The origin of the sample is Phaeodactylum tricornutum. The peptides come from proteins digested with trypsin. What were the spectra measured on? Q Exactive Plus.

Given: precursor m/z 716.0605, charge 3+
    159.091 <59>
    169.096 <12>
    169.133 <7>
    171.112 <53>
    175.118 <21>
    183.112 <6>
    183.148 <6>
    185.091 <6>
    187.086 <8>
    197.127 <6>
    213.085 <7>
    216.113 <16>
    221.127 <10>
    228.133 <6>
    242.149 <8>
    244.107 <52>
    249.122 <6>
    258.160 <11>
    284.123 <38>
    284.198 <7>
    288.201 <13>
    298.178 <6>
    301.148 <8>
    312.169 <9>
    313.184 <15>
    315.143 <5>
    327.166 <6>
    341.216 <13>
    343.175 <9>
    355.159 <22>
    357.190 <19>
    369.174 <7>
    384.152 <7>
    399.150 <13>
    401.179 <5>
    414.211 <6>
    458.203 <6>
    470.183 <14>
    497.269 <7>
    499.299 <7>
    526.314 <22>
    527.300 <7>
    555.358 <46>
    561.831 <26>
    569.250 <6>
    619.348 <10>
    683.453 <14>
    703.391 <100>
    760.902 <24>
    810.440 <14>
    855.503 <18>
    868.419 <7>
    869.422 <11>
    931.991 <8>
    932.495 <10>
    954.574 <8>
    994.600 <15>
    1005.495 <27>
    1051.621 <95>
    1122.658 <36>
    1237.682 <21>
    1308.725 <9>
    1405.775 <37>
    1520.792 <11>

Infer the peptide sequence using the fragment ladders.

Taking the precursor at m/z 716.0605 with its charge of 3+, we get a neutral mass of 2145.160 Da.

y series, C-terminal end first, starting from the mass of water plus a proton (19.018):
y1 175.118: +156.100 = R
y2 288.201: +113.083 = L/I
y 555.358: +267.157 = residues not identified by this step
y 683.453: +128.095 = K
y 855.503: +172.050 = D(+57.02)
y 954.574: +99.071 = V
y 1051.621: +97.047 = P
y 1122.658: +71.037 = A
y 1237.682: +115.024 = D
y 1308.725: +71.043 = A
y 1405.775: +97.050 = P
y 1520.792: +115.017 = D
Going from the last y ion to the whole peptide (MH+): 625.37 = residues not identified by this step

Series: b; read from: N-terminus; start: a proton (1.007):
b2 171.112: +170.105 = possibly A + V, or G + L/I (order not shown)
b3 284.198: +113.086 = L/I
b4 341.216: +57.018 = G
b5 527.300: +186.084 = W

Between the cleavages of b 527.300 and y 1520.792, by the precursor mass: 99.08 = V

The steps fix <gap 170.105>LGWVDPADAPVD[Carbamidomethyl]K<gap 267.157>LR, where a mass stands for residues that they leave open. Any L could be I.

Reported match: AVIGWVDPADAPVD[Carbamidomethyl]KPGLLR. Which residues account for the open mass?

AV weighs 170.106, for the gap of 170.105.
PGL weighs 267.158, for the gap of 267.157.
Peptide mass: 2145.158 Da (calculated).

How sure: strong
Fragment annotation:
159.091,imm(W)
169.096,PA internal
169.133,PV-CO internal
171.112,b2
175.118,y1
185.091,DP-CO internal
197.127,PV internal
213.085,DP internal
216.113,GW-CO internal
244.107,GW internal
284.123,DPA internal
284.198,b3
288.201,y2
301.148,D[Carbamidomethyl]K internal
341.216,b4
343.175,GWV internal
355.159,PADA internal
357.190,IGW internal
369.174,PVD[Carbamidomethyl] internal
399.150,DPAD internal
401.179,WVD internal
458.203,GWVD internal
497.269,PVD[Carbamidomethyl]K internal
499.299,a5
526.314,y9++
527.300,b5
555.358,y5
561.831,y10++
619.348,y11++
683.453,y6
703.391,y13++
760.902,y14++
810.440,y15++
855.503,y7
931.991,y17++
932.495,y17++ isotope
954.574,y8
1051.621,y9
1122.658,y10
1237.682,y11
1308.725,y12
1405.775,y13
1520.792,y14